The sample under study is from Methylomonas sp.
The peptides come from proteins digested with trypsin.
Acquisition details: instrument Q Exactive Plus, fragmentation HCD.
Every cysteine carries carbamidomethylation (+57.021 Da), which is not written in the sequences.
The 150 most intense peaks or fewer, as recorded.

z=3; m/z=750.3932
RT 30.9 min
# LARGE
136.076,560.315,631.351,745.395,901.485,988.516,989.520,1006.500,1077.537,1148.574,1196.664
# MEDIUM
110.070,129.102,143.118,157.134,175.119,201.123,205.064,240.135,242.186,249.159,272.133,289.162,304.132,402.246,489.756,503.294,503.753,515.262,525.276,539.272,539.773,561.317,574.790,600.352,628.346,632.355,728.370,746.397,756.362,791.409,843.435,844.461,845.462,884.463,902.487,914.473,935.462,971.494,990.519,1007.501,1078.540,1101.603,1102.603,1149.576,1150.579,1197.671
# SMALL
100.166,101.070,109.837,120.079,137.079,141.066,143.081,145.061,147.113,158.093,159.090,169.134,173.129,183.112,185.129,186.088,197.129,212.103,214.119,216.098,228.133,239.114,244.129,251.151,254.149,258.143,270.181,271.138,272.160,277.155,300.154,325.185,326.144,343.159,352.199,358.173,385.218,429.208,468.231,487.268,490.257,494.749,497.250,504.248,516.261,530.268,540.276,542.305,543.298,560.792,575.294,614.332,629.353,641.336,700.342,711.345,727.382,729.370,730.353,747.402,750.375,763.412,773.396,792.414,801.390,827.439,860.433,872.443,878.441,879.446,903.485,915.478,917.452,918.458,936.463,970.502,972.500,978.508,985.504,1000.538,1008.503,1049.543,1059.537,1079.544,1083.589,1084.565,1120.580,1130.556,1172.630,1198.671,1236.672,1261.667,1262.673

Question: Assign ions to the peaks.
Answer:
mz,ion
175.119,y1 +R
289.162,y2 +N
402.246,y3 +I
503.294,y4 +T
560.315,y5 +G
631.351,y6 +A
745.395,y7 +N
844.461,y8 +V
901.485,y9 +G
988.516,y10 +S
1101.603,y11 +L
1172.630,y12 +A
277.155,b2 +YL
515.262,b4 +TH
628.346,b5 +L
791.409,b6 +Y
878.441,b7 +S
935.462,b8 +G
468.231,b8^2
1006.500,b9 +A
503.753,b9^2
1077.537,b10 +A
539.272,b10^2
1148.574,b11 +A
574.790,b11^2
1261.667,b12 +L
158.093,y1-17
272.133,y2-17
385.218,y3-17
542.305,y5-18
727.382,y7-18
728.370,y7-17
827.439,y8-17
884.463,y9-17
970.502,y10-18
971.494,y10-17
1083.589,y11-18
978.508,y20-17^2
497.250,b4-18
773.396,b6-18
860.433,b7-18
917.452,b8-18
494.749,b9-18^2
530.268,b10-18^2
1130.556,b11-18
249.159,a2
487.268,a4
600.352,a5
763.412,a6
1049.543,a10
1120.580,a11
143.081,internal AA
145.061,internal SG
157.134,internal AL-28
173.129,internal LS-28
183.112,internal LS-18
185.129,internal AL
186.088,internal NA
201.123,internal LS
214.119,internal VN
216.098,internal SGA
228.133,internal IN
239.114,internal TH
240.135,internal LSG-18
244.129,internal SGV
251.151,internal HL
254.149,internal ALS-18
258.143,internal LSG
271.138,internal GVN
272.160,internal ALS
352.199,internal LTH
358.173,internal SGVN
110.070,H immonium
136.076,Y immonium
137.079,Y immonium M+1
516.261,b4 M+1
539.773,b10^2 M+1
540.276,b10^2 M+2
561.317,y5 M+1
575.294,b11^2 M+1
629.353,b5 M+1
632.355,y6 M+1
729.370,y7-17 M+1
746.397,y7 M+1
747.402,y7 M+2
792.414,b6 M+1
845.462,y8 M+1
879.446,b7 M+1
902.487,y9 M+1
903.485,y9 M+2
918.458,b8-18 M+1
936.463,b8 M+1
972.500,y10-17 M+1
989.520,y10 M+1
990.519,y10 M+2
1007.501,b9 M+1
1008.503,b9 M+2
1078.540,b10 M+1
1079.544,b10 M+2
1102.603,y11 M+1
1149.576,b11 M+1
1150.579,b11 M+2
1262.673,b12 M+1

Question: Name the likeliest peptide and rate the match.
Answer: YLTHLYSGAAALSGVNAGTINR
Confidence: 99%
Could also be: -

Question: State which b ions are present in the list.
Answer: b2, b4, b5, b6, b7, b8, b9, b10, b11 and b12.